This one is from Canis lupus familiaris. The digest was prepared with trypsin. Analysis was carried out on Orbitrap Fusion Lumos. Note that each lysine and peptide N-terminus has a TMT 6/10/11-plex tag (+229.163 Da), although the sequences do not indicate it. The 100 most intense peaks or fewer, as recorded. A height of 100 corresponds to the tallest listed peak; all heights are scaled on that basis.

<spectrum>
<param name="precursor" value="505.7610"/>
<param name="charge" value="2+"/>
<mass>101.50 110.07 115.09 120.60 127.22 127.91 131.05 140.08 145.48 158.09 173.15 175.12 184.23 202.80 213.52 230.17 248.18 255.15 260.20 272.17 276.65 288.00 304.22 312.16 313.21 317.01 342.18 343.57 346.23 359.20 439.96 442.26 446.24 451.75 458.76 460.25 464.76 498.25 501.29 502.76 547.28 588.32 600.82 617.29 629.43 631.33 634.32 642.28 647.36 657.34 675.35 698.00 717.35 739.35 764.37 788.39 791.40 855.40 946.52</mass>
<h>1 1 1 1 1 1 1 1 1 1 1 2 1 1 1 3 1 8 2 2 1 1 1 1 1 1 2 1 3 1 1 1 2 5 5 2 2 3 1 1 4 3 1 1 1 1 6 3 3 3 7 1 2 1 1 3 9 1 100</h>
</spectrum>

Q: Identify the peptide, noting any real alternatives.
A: M[Oxidation]STSSPR
Posterior probability: 99%

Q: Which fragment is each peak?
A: 175.12 y1; 272.17 y2; 359.20 y3; 446.24 y4; 547.28 y5; 634.32 y6; 739.35 b5; 158.09 y1-NH3; 255.15 y2-NH3; 342.18 y3-NH3; 617.29 y6-NH3; 501.29 b3-CH4SO; 588.32 b4-CH4SO; 675.35 b5-CH4SO; 230.17 intact tag